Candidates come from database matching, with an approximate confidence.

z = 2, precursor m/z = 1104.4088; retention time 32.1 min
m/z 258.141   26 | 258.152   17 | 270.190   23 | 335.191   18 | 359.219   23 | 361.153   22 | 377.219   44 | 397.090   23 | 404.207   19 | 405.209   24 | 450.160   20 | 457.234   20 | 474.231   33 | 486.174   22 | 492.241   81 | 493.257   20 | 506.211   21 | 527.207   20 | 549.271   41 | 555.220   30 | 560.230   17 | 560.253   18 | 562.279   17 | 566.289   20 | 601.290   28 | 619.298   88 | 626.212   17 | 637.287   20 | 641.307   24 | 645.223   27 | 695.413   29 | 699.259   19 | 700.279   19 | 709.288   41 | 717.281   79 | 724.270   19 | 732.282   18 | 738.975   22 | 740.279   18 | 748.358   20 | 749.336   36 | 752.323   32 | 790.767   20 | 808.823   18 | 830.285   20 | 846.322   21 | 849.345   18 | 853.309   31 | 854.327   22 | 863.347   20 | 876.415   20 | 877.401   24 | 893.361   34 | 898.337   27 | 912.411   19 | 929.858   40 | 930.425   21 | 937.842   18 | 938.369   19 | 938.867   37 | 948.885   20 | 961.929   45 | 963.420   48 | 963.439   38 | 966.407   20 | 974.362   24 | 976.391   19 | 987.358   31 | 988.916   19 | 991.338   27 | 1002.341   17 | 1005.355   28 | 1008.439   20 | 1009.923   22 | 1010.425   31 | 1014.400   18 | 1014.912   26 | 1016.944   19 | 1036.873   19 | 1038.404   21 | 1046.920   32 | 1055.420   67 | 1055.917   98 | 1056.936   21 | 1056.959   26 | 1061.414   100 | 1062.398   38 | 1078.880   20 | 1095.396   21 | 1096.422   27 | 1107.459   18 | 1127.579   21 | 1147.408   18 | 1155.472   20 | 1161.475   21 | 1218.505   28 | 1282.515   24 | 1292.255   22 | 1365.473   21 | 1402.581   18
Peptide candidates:
- FSGISGC[+57.0215]S[+79.9663]DGVSQEGSAS[+79.9663]STK: 55%
- FSGISGC[+57.0215]S[+79.9663]DGVSQEGS[+79.9663]ASSTK: 30%
These differ only in where the modification sits.
Fragment matches under the best match:
y(3): 335.191
y(7): 717.281
y(8): 846.322
y(10): 1061.414
y(15)²⁺: 830.285
y(19)²⁺: 987.358
b(4): 405.209
b(5): 492.241
b(6): 549.271
b(7): 709.288
b(9): 991.338
b(11): 1147.408
y(4)-H3PO4: 404.207
y(5)-H2O: 555.220
y(6)-H3PO4: 562.279
y(7)-H3PO4: 619.298
y(7)-H2O: 699.259
y(8)-H3PO4: 748.358
y(9)-H3PO4: 876.415
y(10)-H3PO4: 963.439
y(17)-H3PO4²⁺: 853.309
y(19)-H3PO4²⁺: 938.369
b(5)-H2O: 474.231
b(9)-H3PO4: 893.361
a(4): 377.219
precursor-H3PO4²⁺: 1055.420
precursor-H2O²⁺: 1095.396
y(19)-H3PO4²⁺+i: 938.867
precursor-H3PO4²⁺+i: 1055.917

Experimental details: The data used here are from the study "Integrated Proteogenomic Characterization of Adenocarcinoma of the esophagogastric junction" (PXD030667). The biological source of the sample is Homo sapiens. The proteins were cleaved with trypsin. The spectra were recorded on autoflex.